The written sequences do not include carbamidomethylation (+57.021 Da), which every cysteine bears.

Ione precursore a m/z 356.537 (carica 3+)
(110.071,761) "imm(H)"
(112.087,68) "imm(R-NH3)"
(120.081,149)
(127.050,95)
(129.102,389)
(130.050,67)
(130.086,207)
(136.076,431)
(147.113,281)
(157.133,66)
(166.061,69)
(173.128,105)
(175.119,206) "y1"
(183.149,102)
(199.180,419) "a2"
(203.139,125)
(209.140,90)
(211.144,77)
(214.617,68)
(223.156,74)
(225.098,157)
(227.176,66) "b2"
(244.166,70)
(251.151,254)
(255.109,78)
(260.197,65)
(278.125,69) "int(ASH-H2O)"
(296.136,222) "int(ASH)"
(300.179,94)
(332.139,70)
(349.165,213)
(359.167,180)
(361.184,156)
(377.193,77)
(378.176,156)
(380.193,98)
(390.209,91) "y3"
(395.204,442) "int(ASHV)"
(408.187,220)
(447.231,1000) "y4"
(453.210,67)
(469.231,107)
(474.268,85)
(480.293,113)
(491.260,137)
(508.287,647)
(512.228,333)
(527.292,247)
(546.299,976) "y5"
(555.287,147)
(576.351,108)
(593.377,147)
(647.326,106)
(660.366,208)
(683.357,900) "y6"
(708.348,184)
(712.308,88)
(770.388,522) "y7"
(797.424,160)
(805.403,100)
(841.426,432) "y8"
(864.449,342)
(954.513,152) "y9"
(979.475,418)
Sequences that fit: {"LIASHVGTNR": "99%"}
Modifications: none
Elemental formula: C45H78N16O14
Theoretical neutral mass: 1066.5883 Da
Explained intensity: 44%
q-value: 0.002
Residues the ladder does not order: T8-N9

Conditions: Digestion protease: trypsin. Instrument = Orbitrap Exploris 480.